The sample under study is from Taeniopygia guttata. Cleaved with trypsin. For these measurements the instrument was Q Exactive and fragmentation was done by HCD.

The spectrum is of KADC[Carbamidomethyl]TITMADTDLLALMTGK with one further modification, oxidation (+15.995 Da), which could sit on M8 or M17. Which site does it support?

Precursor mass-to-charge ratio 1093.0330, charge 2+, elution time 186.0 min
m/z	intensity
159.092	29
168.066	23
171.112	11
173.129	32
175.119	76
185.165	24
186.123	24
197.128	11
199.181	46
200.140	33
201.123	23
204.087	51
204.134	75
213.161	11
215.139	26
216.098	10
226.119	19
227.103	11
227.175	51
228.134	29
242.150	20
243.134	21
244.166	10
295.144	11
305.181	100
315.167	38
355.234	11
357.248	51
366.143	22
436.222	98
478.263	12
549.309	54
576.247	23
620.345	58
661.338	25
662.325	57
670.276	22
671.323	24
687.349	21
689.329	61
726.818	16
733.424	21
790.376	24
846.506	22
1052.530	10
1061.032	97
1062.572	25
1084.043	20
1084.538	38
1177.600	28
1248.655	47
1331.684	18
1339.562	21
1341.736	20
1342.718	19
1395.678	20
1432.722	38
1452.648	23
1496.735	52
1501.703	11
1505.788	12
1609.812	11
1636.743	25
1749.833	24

Placement on M8 fits y4 at 436.222, y5 at 549.309 and y6 at 620.345; placement on M17 does not. The site is M8: KADC[Carbamidomethyl]TITM[Oxidation]ADTDLLALMTGK.

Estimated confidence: almost certain
Fragment annotation: 204.134 (y2) | 305.181 (y3) | 436.222 (y4) | 549.309 (y5) | 620.345 (y6) | 733.424 (y7) | 846.506 (y8) | 1062.572 (y10) | 1177.600 (y11) | 1248.655 (y12) | 1395.678 (y13) | 1496.735 (y14) | 1609.812 (y15) | 200.140 (b2) | 315.167 (b3) | 576.247 (b5) | 689.329 (b6) | 790.376 (b7) | 1339.562 (b12) | 670.276 (b12 2+) | 1452.648 (b13) | 726.818 (b13 2+) | 1636.743 (b15) | 1749.833 (b16) | 186.123 (y2-H2O) | 1331.684 (y13-CH4SO) | 671.323 (b6-H2O) | 661.338 (a6) | 1061.032 (parent-CH4SO 2+) | 1084.043 (parent-H2O 2+) | 1084.538 (parent-NH3 2+) | 197.128 (internal-TI-H2O) | 199.181 (internal-LL-CO) | 215.139 (internal-TI) | 227.175 (internal-LL)